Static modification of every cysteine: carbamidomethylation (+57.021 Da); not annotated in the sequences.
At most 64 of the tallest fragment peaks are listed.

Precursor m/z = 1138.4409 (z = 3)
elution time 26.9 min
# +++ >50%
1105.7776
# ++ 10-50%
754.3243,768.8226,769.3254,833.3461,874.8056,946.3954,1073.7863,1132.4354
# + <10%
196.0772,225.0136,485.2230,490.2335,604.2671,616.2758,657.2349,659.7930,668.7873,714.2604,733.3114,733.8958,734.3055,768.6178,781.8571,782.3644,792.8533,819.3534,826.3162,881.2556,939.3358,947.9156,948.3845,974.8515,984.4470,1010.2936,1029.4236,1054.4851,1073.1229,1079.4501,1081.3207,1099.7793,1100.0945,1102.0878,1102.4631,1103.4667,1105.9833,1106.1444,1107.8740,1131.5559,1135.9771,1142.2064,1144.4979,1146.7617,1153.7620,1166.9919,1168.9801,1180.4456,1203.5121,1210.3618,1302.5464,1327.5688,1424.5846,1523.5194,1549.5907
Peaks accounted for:
490.2335	y3
657.2349	y4
714.2604	y5
881.2556	y6
1010.2936	y7
1081.3207	y8
1210.3618	y9
874.8056	y14++
939.3358	y15++
974.8515	y16++
485.2230	b4
754.3243	b7
604.2671	b11++
668.7873	b12++
733.3114	b13++
768.8226	b14++
833.3461	b15++
946.3954	b17++
1102.4631	b20++
1166.9919	b21++
616.2758	y5-H3PO4
1103.4667	b10-NH3
659.7930	b12-H2O++
1029.4236	b19-H2O++
1105.7776	p-H3PO4+++
1132.4354	p-H2O+++
769.3254	b14++ 13C
Putative peptide: RCPAPGDTQHSEEAEPEPSQEAES[Phospho]GS[Phospho]WER
ID confidence: 0.99
Modifications: phosphorylation on S24 and phosphorylation on S26
Monoisotopic mass: 3412.2977 Da
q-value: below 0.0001
Source protein: Mucin-5AC (MUC5AC, P98088)
Organism: Homo sapiens
Order taken from the database: R1-A4, P5-D7, T8-S11, P16-E17, P18-Q20, W27-R29

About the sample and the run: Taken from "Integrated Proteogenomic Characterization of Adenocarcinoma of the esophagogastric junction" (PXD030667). Species sampled: Homo sapiens. Enzyme: trypsin. The mass spectrometer was autoflex.